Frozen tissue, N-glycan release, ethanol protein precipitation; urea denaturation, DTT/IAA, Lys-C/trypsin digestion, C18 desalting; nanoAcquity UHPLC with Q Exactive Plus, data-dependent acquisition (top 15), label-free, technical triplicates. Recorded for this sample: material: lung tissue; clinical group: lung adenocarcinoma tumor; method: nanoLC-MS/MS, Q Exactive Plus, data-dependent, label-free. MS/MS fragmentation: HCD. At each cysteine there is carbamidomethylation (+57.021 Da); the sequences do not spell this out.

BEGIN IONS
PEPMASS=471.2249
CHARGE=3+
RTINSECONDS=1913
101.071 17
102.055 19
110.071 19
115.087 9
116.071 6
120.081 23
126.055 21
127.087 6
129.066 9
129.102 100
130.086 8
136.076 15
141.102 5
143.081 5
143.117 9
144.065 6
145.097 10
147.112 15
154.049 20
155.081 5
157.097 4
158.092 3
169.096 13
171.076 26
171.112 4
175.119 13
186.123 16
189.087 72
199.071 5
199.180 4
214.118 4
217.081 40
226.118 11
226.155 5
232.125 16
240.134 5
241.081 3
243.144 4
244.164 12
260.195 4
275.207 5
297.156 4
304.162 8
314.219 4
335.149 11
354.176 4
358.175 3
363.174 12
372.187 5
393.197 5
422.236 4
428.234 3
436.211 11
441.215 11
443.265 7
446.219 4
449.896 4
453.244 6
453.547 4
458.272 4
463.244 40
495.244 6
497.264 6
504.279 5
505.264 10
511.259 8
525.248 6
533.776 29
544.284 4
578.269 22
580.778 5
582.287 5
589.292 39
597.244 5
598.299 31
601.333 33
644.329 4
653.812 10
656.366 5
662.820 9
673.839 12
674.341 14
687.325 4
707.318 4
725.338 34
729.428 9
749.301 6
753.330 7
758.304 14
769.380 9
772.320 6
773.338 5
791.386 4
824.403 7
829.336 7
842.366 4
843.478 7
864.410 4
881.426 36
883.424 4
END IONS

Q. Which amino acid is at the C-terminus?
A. It is lysine (K).

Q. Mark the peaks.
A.
147.112,y1
463.244,y3
232.125,y3 2+
578.269,y4
725.338,y5
363.174,y5 2+
824.403,y6
881.426,y7
441.215,y7 2+
505.264,y8 2+
533.776,y9 2+
598.299,y10 2+
662.820,y11 2+
217.081,b2
687.325,b7
129.102,y1-H2O
130.086,y1-NH3
446.219,y3-NH3
864.410,y7-NH3
589.292,y10-H2O 2+
653.812,y11-H2O 2+
199.071,b2-H2O
189.087,a2
157.097,internal-GV
186.123,internal-GK
243.144,internal-GKG
372.187,internal-EGKG
102.055,imm. E
120.081,imm. F

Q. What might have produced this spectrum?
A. SEEGKGVFDCRK
Certainty: 0.99
Alternatives: none close